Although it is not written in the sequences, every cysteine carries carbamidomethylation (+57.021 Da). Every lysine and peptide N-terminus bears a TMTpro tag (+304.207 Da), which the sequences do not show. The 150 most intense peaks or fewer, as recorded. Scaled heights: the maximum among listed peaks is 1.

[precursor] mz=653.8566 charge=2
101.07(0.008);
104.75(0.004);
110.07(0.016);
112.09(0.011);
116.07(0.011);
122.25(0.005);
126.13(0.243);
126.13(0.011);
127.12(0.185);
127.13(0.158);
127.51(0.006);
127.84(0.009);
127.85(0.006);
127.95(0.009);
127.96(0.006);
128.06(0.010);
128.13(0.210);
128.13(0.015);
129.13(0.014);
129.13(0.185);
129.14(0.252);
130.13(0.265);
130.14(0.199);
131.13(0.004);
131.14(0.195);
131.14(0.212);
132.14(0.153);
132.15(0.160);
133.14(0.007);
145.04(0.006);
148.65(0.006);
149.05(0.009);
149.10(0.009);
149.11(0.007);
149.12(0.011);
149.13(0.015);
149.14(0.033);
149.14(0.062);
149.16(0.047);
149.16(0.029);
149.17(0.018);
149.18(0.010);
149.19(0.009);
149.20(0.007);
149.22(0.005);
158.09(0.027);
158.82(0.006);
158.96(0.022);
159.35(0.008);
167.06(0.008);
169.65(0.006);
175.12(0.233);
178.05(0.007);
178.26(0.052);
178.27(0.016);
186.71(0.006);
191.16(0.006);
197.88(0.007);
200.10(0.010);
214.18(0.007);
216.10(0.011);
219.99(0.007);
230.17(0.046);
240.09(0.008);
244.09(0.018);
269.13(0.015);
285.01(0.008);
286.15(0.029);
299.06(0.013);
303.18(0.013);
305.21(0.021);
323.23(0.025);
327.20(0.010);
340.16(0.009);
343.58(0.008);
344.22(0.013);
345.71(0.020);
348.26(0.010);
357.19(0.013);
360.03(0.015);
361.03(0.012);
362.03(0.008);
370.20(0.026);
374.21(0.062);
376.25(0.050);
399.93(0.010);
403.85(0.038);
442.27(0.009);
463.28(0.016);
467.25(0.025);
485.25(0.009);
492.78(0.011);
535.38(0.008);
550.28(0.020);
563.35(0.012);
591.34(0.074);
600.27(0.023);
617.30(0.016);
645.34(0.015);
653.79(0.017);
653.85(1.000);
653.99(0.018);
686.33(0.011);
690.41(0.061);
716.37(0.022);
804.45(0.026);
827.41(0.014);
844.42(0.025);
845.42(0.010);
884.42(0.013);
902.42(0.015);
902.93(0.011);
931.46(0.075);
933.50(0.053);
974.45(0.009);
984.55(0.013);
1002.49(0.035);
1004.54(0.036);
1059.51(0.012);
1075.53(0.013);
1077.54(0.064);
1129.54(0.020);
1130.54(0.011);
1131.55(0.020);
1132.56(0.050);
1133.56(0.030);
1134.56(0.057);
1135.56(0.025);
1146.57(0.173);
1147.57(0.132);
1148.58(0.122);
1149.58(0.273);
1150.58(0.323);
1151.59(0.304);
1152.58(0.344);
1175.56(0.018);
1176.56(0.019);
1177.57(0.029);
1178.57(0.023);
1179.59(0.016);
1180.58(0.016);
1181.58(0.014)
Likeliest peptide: ASQVNEAQR
P(correct): 0.99
Modifications: only the fixed ones | Matched intensity: 58% | Bonds covered: 8 of 8 | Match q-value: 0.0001 | Source protein: Perlecan (heparan sulfate proteoglycan 2) (Hspg2, A0A571BD72) | Protein positions: 109-117
Labelled peaks: immonium Q (101.07), immonium R-NH3 (112.09), tag reporter (126.13), tag reporter (126.13), tag reporter (127.12), tag reporter (127.13), tag reporter (128.13), tag reporter (128.13), tag reporter (129.13), tag reporter (129.13), tag reporter (129.14), tag reporter (130.13), tag reporter (130.14), tag reporter (131.13), tag reporter (131.14), tag reporter (131.14), tag reporter (132.14), tag reporter (132.15), tag reporter (133.14), y1-NH3 (158.09), y1 (175.12), y2-NH3 (286.15), y2 (303.18), intact tag (305.21), a1 (348.26), y3-NH3 (357.19), y3 (374.21), b1 (376.25), b2 (463.28), y4-H2O (485.25), a3 (563.35), b3 (591.34), y5-NH3 (600.27), y5 (617.30), prec-NH3²⁺ (645.34), prec²⁺ (653.85), b4 (690.41), y6 (716.37), b5 (804.45), y7 (844.42), y7 isotope (845.42), y8 (931.46), b6 (933.50), b7 (1004.54)

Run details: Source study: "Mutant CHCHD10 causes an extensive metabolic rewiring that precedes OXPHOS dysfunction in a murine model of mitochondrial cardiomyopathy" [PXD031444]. The analysed material came from Mus musculus. Conditions of this sample: material: heart. Peptides were produced with trypsin as the protease. Instrument: Orbitrap Fusion Lumos (fragmentation by HCD).